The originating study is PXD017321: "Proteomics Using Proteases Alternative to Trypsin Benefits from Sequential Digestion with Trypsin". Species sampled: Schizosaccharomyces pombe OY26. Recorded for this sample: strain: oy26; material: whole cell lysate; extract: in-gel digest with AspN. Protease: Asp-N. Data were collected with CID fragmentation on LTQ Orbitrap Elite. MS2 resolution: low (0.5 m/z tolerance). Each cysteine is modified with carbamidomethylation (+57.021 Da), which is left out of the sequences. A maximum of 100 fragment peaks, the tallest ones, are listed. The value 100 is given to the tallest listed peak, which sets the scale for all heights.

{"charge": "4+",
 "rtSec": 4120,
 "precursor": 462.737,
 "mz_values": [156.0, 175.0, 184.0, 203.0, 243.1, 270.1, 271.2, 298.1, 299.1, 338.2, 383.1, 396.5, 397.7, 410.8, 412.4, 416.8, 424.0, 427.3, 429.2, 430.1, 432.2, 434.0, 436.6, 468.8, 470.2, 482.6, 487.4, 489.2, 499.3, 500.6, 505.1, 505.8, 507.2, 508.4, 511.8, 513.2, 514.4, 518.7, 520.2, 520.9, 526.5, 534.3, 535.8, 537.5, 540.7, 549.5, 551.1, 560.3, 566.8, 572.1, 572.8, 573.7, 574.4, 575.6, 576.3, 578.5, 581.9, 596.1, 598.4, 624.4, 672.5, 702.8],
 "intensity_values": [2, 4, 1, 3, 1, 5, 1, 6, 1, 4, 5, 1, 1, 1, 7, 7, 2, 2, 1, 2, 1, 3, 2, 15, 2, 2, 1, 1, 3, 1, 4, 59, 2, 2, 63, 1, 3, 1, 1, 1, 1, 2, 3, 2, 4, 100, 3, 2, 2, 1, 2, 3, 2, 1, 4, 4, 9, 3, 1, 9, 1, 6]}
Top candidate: DSLEGVTHALRTTEYR
Certainty: 99%
Other candidates: none found
Share of listed intensity explained: 51%
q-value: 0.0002
Protein match: Probable glutamate--tRNA ligase, cytoplasmic (gus1, O13775)
Residues: 394-409
Protein's organism: Schizosaccharomyces pombe
Precursor neutral mass: 1846.919 Da
Stretches of unproven order: D1-S2, G5-V6, T7-E14, Y15-R16
Labelled peaks:
203.0,b2
298.1,b3-18
338.2,y2
427.3,b4-18
468.8,y12^3
511.8,y13^3
549.5,y14^3
624.4,y10^2